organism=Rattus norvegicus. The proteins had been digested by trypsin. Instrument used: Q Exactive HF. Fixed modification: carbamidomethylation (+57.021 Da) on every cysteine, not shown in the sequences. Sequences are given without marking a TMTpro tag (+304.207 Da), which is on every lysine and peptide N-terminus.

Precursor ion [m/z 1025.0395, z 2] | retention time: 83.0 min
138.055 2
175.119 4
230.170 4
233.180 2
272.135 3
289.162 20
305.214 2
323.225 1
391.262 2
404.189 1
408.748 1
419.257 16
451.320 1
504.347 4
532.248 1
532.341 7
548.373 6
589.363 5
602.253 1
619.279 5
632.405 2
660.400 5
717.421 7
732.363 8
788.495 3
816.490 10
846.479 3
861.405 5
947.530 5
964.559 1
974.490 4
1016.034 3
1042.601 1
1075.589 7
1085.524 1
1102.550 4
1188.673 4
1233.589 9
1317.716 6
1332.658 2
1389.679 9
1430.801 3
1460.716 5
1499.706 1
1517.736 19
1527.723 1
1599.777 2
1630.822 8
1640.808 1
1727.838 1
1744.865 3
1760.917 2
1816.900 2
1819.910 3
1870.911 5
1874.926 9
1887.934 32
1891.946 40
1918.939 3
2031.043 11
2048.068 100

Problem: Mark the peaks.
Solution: y1 = 175.12 | y2 = 289.16 | y3 = 404.19 | y4 = 532.25 | y5 = 619.28 | y6 = 732.36 | y7 = 861.41 | y8 = 974.49 | y9 = 1102.55 | y10 = 1233.59 | y11 = 1332.66 | y12 = 1389.68 | y13 = 1460.72 | y14 = 1517.74 | y15 = 1630.82 | b1 = 419.26 | b2 = 532.34 | b3 = 589.36 | b4 = 660.40 | b5 = 717.42 | b6 = 816.49 | b7 = 947.53 | b8 = 1075.59 | b9 = 1188.67 | b10 = 1317.72 | b11 = 1430.80 | b14 = 1760.92 | y2-NH3 = 272.14 | y5-NH3 = 602.25 | y9-NH3 = 1085.52 | a1 = 391.26 | a2 = 504.35 | a4 = 632.41 | a6 = 788.50 | prec-H2O 2+ = 1016.03 | intact tag = 305.21

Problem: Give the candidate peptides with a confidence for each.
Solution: NIGAGVMQIEISQDNR - 99%

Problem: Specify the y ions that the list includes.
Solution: y1, y2, y3, y4, y5, y6, y7, y8, y9, y10, y11, y12, y13, y14 and y15.

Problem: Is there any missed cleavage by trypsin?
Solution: None present.